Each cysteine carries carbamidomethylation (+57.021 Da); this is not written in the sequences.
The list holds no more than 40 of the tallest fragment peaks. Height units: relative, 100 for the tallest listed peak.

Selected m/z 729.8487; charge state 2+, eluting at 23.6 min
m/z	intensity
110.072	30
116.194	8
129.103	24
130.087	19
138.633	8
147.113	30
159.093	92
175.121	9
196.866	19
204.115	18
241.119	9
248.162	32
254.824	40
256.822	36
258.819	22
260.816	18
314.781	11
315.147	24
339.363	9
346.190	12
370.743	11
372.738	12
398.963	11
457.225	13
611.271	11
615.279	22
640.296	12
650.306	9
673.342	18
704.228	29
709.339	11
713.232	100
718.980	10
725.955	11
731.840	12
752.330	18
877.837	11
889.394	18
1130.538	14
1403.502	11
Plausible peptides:
- AAWQIHHHN(+0.98)DTK	fairly confident
Modifications: deamidation on N9
Elemental formula: C64H91N21O19
Calculated monoisotopic mass: 1457.6800 Da
Matched intensity: 38%
Cleavages seen: 7 of 11
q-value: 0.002
Source protein: NADH dehydrogenase [ubiquinone] 1 alpha subcomplex subunit (CAALFM_C302190CA, Q5AJG7)
Organism: Candida albicans
Precursor neutral mass: 1457.683 Da
Order taken from the database: A1-W3, H8-D10
Fragment assignments: 159.093 -> Imm-W | 248.162 -> y2 | 110.072 -> Imm-H | 147.113 -> y1 | 129.103 -> y1-H2O | 615.279 -> y5 | 130.087 -> y1-NH3 | 752.330 -> y6 | 889.394 -> y7 | 1130.538 -> y9 | 457.225 -> b4 | 650.306 -> y10-NH3^2

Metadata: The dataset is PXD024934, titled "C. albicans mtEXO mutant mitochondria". The analysed material came from Candida albicans. The sample: material: isolated mitochondria; extract: FASP trypsin digest. The proteins underwent trypsin digestion. Recorded with HCD fragmentation (instrument: LTQ Orbitrap Elite).